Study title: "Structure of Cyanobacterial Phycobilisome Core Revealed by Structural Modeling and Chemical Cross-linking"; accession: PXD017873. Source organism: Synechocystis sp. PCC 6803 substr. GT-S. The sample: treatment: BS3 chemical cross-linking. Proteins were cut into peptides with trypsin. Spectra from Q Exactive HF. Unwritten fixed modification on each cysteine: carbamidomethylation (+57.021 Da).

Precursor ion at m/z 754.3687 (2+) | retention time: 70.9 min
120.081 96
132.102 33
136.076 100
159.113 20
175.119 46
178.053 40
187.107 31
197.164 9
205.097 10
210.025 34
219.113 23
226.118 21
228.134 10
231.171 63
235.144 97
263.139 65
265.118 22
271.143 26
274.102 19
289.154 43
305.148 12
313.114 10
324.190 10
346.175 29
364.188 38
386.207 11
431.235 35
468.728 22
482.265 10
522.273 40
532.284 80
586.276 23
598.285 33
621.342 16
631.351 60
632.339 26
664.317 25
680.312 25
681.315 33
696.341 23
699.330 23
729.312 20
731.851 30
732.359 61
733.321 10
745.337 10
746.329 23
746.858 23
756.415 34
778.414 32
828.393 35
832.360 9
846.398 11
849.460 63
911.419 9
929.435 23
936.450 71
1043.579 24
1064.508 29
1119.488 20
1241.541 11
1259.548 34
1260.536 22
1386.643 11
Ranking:
* YVTYATFTGDASVL (confident)
Calculated monoisotopic mass: 1506.7242 Da
Error: -0.9 ppm
Share of listed intensity explained: 37%
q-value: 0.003
From protein: C-phycocyanin beta subunit (cpcB, Q54714)
Specificity: one end was not made by the enzyme
Peak annotations: 132.102 = y1+ +L | 231.171 = y2+ +V | 263.139 = b2+ +YV | 364.188 = b3+ +T | 598.285 = b5+ +YA | 699.330 = b6+ +T | 846.398 = b7+ +F | 1119.488 = b10+ +TGD | 346.175 = b3-H2O+ | 681.315 = b6-H2O+ | 828.393 = b7-H2O+ | 929.435 = b8-H2O+ | 1259.548 = b12-H2O+ | 235.144 = a2+ | 274.102 = internal-TGD | 120.081 = imm F | 136.076 = imm Y